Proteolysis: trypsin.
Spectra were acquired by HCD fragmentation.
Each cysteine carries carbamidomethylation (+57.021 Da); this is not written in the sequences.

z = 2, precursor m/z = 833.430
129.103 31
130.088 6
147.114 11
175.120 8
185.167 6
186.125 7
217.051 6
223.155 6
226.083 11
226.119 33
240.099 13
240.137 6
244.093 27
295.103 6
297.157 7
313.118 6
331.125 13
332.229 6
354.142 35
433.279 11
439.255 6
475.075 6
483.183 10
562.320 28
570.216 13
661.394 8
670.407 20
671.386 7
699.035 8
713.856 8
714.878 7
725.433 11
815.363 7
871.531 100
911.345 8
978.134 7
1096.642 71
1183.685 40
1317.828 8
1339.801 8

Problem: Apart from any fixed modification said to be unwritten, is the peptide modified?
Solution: Yes, the following: cyclisation to pyroglutamate on the N-terminus.

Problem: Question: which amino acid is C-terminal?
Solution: K, that is, lysine.

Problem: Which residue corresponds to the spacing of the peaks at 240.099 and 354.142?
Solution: Observed difference: 114.043. Matching residue: asparagine (N). Residue mass: 114.043.

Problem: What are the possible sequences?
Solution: {"[Gln->pyro-Glu]-QQNESPQPLVETGKK": "firm"}

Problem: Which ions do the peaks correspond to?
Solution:
129.103 y1-H2O
130.088 y1-NH3
147.114 y1
186.125 int GK
226.083 int NE-H2O
226.119 int PQ
240.099 b2
244.093 int NE
313.118 int NES-H2O
331.125 int NES
332.229 y3
354.142 b3
433.279 y4
439.255 int PLVE
483.183 b4
562.320 y5
570.216 b5
661.394 y6
871.531 y8
1096.642 y10
1183.685 y11

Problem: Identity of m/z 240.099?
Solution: The peak at m/z 240.099 is b2: the first 2 residues (QQ), charge 1+.

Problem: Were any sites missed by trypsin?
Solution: 1 in total, after K14.

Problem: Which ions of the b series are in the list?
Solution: b2, b3, b4 and b5.